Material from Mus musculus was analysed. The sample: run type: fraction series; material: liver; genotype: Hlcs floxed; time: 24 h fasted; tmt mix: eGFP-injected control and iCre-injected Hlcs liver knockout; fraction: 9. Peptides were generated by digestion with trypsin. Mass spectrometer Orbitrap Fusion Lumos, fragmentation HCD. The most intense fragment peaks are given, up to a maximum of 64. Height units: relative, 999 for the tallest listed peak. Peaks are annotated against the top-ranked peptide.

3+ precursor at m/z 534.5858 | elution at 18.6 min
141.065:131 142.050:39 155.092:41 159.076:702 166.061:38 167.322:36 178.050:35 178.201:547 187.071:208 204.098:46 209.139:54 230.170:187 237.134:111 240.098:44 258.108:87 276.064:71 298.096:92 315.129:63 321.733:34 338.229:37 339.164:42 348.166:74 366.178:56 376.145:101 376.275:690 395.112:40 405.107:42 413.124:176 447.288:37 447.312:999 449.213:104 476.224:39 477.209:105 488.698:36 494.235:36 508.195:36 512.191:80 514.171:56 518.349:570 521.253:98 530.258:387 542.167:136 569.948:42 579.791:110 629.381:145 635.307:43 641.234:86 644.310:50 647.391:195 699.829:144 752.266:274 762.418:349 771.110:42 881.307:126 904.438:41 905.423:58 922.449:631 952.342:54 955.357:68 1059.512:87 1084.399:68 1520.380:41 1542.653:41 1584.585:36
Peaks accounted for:
| m/z | ion |
|---|---|
| 159.076 | a2 |
| 187.071 | b2 |
| 209.139 | internal VH-CO |
| 230.170 | tag ion |
| 237.134 | internal VH |
| 240.098 | internal QE-H2O |
| 258.108 | internal QE |
| 276.064 | internal C(+57.02)D |
| 298.096 | internal HC(+57.02) |
| 315.129 | b3 |
| 348.166 | internal EVH-H2O |
| 366.178 | internal EVH |
| 376.275 | y1 |
| 405.107 | internal C(+57.02)DE |
| 413.124 | internal HC(+57.02)D |
| 447.312 | y2 |
| 494.235 | internal QEVH |
| 512.191 | internal VHC(+57.02)D |
| 518.349 | y3 |
| 521.253 | y7-H2O++ |
| 530.258 | y7++ |
| 542.167 | internal HC(+57.02)DE |
| 579.791 | y8++ |
| 629.381 | y4-H2O |
| 635.307 | y9-H2O++ |
| 644.310 | y9++ |
| 647.391 | y4 |
| 699.829 | y10-NH3++ |
| 762.418 | y5 |
| 904.438 | y6-H2O |
| 905.423 | y6-NH3 |
| 922.449 | y6 |
| 955.357 | b8 |
| 1059.512 | y7 |
| 1084.399 | b9 |
Best candidate: DAQEVHC(+57.02)DEAAK(+229.16)
Probability correct: 0.99
Chemical formula: C62[13C]4H105N18[15N]O25S
Monoisotopic mass: 1600.7354 Da
Bond coverage: 10 of 11
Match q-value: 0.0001
Organism: Mus musculus
Neutral mass: 1600.736 Da